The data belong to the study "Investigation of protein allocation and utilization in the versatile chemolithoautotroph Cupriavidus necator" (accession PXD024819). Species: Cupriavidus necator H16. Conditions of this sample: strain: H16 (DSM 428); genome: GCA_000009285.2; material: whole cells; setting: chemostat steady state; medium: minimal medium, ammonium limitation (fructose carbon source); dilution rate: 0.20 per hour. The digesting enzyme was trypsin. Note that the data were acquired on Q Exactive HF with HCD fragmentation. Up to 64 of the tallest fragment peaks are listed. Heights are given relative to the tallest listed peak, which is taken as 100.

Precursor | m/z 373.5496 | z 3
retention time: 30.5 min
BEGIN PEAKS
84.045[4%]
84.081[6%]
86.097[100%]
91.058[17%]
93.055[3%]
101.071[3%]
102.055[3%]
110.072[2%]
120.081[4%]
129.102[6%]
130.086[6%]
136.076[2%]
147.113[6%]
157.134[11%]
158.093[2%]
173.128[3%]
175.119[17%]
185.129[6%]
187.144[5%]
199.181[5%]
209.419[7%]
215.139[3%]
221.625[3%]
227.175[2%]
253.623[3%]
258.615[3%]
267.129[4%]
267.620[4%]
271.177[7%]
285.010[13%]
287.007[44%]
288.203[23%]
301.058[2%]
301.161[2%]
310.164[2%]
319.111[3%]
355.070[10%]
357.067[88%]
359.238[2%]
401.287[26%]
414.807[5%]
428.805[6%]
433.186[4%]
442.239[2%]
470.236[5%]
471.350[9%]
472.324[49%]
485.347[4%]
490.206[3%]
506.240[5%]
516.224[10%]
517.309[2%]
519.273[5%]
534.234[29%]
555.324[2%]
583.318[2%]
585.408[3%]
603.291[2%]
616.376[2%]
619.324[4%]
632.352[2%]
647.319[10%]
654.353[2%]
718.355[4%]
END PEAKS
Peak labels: imm E-H2O at 84.045 | imm L/I at 86.097 | imm E at 102.055 | internal LA-CO at 157.134 | y1-NH3 at 158.093 | y1 at 175.119 | internal LA at 185.129 | internal TL-CO at 187.144 | internal IL-CO at 199.181 | internal TL at 215.139 | internal IL at 227.175 | b4-H2O^2 at 258.615 | b4^2 at 267.620 | y2-NH3 at 271.177 | y2 at 288.203 | y3 at 401.287 | b3 at 433.186 | b4-CH4SO at 470.236 | y4 at 472.324 | a4 at 506.240 | b4-H2O at 516.224 | b4 at 534.234 | b5-CH4SO at 583.318 | y5 at 585.408 | a5 at 619.324 | b5 at 647.319 | b6-CH4SO at 654.353 | b6 at 718.355
Sequences that fit: {"M[Oxidation]RETLAILR": "secure"}
Modified residues: oxidation on M1 | Formula: C47H87N15O14S | Theoretical neutral mass: 1117.6278 Da | Precursor error: -0.7 ppm | Bond coverage: 6 of 8 | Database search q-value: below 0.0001 | From protein: Malic enzyme (NAD-binding) (maeA, Q0K6Z3) | Residues: 664-672 | Precursor neutral mass: 1117.627 Da | Residues whose order the peaks leave open: M1-E3